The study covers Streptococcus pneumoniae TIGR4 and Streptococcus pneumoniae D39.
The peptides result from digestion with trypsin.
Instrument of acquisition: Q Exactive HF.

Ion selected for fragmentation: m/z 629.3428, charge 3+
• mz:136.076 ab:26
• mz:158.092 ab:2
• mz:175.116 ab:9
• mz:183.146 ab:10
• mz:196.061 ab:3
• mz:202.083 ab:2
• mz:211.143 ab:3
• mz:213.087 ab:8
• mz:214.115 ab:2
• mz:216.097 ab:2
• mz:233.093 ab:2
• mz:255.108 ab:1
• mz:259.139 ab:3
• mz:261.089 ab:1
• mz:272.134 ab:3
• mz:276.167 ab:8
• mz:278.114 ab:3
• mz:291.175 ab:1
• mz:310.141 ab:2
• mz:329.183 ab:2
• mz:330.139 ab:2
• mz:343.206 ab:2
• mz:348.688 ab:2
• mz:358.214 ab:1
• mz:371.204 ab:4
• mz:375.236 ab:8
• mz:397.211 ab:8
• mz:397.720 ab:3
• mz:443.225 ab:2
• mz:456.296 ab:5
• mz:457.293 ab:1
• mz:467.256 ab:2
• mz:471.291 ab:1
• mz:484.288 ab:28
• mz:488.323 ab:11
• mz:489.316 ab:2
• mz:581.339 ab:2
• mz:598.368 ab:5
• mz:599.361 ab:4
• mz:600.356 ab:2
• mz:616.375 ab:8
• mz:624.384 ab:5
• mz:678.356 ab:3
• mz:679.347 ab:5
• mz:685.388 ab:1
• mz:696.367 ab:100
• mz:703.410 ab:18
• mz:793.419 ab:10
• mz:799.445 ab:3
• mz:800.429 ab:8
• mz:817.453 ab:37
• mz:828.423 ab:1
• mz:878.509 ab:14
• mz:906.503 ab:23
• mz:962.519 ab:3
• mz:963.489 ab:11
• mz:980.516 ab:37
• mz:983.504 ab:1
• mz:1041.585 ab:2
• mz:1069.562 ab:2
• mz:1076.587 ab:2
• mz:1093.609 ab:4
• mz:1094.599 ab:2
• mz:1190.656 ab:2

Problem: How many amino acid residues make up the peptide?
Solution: Number of residues: 16.

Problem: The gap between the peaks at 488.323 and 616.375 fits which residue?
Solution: The spacing comes out at 128.052. That corresponds to glutamine (Q), residue mass 128.059.

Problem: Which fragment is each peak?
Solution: 136.076 is Y immonium | 158.092 is y1-17 | 175.116 is y1 | 202.083 is internal-NS | 211.143 is internal-LP | 213.087 is internal-PD | 216.097 is internal-SQ | 255.108 is b2-17 | 259.139 is y2-17 | 272.134 is b2 | 276.167 is y2 | 278.114 is internal-YN | 291.175 is b5^2 | 310.141 is internal-PDP | 329.183 is internal-SQL | 330.139 is internal-NSQ | 343.206 is a3 | 348.688 is b6^2 | 358.214 is y3-17 | 371.204 is b3 | 375.236 is y3 | 397.211 is b7^2 | 443.225 is internal-NSQL | 456.296 is a4 | 467.256 is b4-17 | 471.291 is y4-17 | 484.288 is b4 | 488.323 is y4 | 581.339 is b5 | 598.368 is y5-18 | 616.375 is y5 | 678.356 is b6-18 | 679.347 is b6-17 | 696.367 is b6 | 703.410 is y6 | 793.419 is b7 | 799.445 is y7-18 | 800.429 is y7-17 | 817.453 is y7 | 878.509 is a8 | 906.503 is b8 | 962.519 is y8-18 | 963.489 is y8-17 | 980.516 is y8 | 1069.562 is b9 | 1076.587 is y9-17 | 1093.609 is y9 | 1190.656 is y10

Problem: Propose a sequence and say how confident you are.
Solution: RDVLPDPLYNSQLVTR [99%]

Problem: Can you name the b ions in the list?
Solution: b2, b3, b4, b5, b6, b7, b8 and b9.